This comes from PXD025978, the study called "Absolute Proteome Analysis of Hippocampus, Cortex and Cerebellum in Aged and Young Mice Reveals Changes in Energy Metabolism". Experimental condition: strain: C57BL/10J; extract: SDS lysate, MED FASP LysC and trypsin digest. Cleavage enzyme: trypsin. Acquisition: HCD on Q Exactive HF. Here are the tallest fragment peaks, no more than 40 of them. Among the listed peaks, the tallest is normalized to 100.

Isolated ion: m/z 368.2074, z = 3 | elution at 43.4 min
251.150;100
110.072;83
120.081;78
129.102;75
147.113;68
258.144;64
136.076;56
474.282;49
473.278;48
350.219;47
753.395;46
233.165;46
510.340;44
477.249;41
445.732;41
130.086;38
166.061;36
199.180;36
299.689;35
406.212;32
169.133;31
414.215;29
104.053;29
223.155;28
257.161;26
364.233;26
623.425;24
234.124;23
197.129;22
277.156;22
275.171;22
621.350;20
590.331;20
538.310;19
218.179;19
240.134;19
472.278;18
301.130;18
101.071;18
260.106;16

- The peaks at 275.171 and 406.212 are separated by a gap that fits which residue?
  For a gap of 131.041, the match is methionine (M), with residue mass 131.040.

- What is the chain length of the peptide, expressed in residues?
  9 residues in total.

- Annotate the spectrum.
  - y1 +K, 147.113
- y2 +Q, 275.171
- y3 +M, 406.212
- y4 +A, 477.249
- y5 +L, 590.331
- y6 +Y, 753.395
- y7++ +H, 445.732
- b3 +VLH, 350.219
- y1-H2O, 129.102
- y1-NH3, 130.086
- y2-H2O, 257.161
- y2-NH3, 258.144
- LHY internal, 414.215
- immonium Q, 101.071
- immonium M, 104.053
- immonium H, 110.072
- immonium Y, 136.076

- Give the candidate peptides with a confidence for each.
  1. VLHYLAMQK: confident, 99%